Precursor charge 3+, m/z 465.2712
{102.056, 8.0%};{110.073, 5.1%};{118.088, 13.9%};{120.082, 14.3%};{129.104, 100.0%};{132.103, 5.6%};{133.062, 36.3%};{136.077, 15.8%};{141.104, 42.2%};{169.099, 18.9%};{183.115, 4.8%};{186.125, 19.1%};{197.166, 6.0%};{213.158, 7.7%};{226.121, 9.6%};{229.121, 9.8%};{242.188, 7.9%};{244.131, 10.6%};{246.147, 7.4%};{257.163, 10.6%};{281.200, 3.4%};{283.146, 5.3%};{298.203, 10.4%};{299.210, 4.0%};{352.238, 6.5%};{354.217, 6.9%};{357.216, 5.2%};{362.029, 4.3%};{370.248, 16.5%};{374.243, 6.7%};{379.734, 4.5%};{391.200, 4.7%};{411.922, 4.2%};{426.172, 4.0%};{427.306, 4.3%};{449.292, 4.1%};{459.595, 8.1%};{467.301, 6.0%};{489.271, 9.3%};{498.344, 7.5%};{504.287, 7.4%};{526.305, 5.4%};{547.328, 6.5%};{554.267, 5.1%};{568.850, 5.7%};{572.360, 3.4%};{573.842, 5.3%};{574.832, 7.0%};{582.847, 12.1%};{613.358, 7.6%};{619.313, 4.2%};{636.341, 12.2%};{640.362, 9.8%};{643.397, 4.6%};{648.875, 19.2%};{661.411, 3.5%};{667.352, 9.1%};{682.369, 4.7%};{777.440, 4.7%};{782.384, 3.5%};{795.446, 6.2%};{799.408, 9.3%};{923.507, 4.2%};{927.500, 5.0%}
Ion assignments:
y1 133.062
y2 246.147
y3 374.243
y4 489.271
y5 636.341
y6 799.408
y7 927.500
y10++ 613.358
y11++ 648.875
b2 169.099
b3 226.121
b4 354.217
b5 467.301
b6++ 298.203
b7++ 379.734
b10++ 574.832
y2-NH3 229.121
y3-NH3 357.216
y5-NH3 619.313
y6-NH3 782.384
y6-H2O++ 391.200
y11-NH3++ 640.362
b5-H2O 449.292
a2 141.104
precursor-NH3+++ 459.595
int GK 186.125
int KL 242.188
int DK 244.131
int AGK 257.163
int GKL 299.210
int AGKL 370.248
int YFD 426.172
int GKLK 427.306
int FDKL 504.287
int KYFD 554.267
immonium F 120.082
immonium Y 136.077
Best candidate: PAGKLKYFDKLN
Match confidence: 99%
Other contenders: none in contention
Molecular formula: C66H104N16O17 | Cleavages seen: 11 of 11 | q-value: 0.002 | Species: Homo sapiens | Measured neutral mass: 1392.792 Da | Stretches of unproven order: none

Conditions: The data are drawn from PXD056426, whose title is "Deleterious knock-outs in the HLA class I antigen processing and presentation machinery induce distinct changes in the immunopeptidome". Sample: Homo sapiens. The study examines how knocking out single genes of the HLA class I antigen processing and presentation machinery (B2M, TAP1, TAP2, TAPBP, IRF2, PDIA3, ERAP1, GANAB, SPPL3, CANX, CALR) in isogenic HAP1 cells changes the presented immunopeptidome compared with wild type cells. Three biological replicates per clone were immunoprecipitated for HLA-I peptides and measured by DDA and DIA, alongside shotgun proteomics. The sample: strain: HAP1; material: cultured cells; extract: HLA class I immunopeptides (W6/32 immunoprecipitation). Enzyme: none (no digestion step). Spectra were acquired by HCD fragmentation; the instrument was Q Exactive HF.